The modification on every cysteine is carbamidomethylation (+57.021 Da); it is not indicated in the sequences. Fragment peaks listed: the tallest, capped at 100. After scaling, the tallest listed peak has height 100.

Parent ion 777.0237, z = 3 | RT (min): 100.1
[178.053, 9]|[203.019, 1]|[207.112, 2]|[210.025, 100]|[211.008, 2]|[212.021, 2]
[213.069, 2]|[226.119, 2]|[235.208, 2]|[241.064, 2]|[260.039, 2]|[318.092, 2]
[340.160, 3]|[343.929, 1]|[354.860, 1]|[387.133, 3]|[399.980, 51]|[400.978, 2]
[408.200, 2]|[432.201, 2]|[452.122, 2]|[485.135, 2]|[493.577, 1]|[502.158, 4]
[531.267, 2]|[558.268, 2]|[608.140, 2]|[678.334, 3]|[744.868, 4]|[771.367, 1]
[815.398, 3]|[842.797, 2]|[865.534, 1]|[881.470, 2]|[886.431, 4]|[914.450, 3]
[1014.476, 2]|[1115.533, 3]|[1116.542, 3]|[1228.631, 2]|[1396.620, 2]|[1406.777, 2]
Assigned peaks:
y3 +CPR	432.201
y4 +V	531.267
y5 +F	678.334
y6 +H	815.398
y6²⁺	408.200
y7 +A	886.431
y8 +Q	1014.476
y9 +T	1115.533
y9²⁺	558.268
y10 +L	1228.631
y12²⁺ +PY	744.868
y15²⁺ +PQN	914.450
b3 +CPE	387.133
b4 +D	502.158
y9 13C	1116.542
Candidate: CPEDPQNPYLTQAHFVCPR
Estimated probability: 0.99
Elemental formula: C101H149N29O31S2
Calculated mass: 2328.0416 Da
Intensity explained: 17%
Backbone bonds with an ion: 11 of 18
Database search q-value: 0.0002
Observed mass: 2328.049 Da
Stretches of unproven order: C1-E3, P5-N7, P8-Y9, C17-R19

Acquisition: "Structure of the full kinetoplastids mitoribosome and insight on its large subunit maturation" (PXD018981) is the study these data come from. The study's record names Leishmania tarentolae and Trypanosoma cruzi cruzi. Enzyme: trypsin. Instrument | Q Exactive.